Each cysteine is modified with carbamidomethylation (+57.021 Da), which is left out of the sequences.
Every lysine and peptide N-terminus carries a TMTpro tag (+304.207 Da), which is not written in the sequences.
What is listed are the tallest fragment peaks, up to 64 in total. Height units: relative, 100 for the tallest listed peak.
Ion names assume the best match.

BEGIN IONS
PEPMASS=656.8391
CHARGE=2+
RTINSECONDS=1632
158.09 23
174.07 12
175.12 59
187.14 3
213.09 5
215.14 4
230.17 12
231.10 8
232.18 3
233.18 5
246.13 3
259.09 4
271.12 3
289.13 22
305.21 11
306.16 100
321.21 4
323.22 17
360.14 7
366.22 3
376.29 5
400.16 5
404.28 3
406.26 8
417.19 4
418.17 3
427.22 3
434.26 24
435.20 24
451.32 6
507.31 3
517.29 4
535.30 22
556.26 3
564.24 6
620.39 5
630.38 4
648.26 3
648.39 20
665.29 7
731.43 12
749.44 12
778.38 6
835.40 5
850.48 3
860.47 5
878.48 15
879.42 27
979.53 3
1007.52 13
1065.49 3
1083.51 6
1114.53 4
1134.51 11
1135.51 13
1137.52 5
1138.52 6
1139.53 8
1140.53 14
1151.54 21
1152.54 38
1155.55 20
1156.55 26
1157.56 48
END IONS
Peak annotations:
- 175.12: y1 +R
- 306.16: y2 +M
- 435.20: y3 +E
- 564.24: y4 +E
- 665.29: y5 +T
- 778.38: y6 +L
- 879.42: y7 +T
- 434.26: b1 +E
- 535.30: b2 +T
- 648.39: b3 +L
- 749.44: b4 +T
- 878.48: b5 +E
- 1007.52: b6 +E
- 158.09: y1-NH3
- 289.13: y2-NH3
- 417.19: y3-H2O
- 418.17: y3-NH3
- 648.26: y5-NH3
- 517.29: b2-H2O
- 630.38: b3-H2O
- 731.43: b4-H2O
- 860.47: b5-H2O
- 406.26: a1
- 507.31: a2
- 620.39: a3
- 850.48: a5
- 979.53: a6
- 187.14: int. TL-CO
- 213.09: int. TE-H2O
- 215.14: int. TL
- 231.10: int. TE
- 259.09: int. EE
- 360.14: int. TEE
- 305.21: intact tag
ID: ETLTEEMR
Confidence: confident
Alternatives: none
Mods: only the fixed ones; Formula: C48[13C]7H94N12[15N]2O20S; Calculated mass: 1311.6665 Da; Mass error: -2.2 ppm; Intensity explained: 60%; Bonds covered: 7 of 7; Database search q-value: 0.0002; Protein: Protein phosphatase 1 regulatory subunit 21 (Ppp1r21, F1LYZ8); Observed mass: 1311.664 Da; Order taken from the database: none

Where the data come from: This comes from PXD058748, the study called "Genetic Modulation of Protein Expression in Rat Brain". The sample is from Rattus norvegicus. Digestion was done with trypsin. Fragmentation by HCD; spectra measured on Orbitrap Fusion.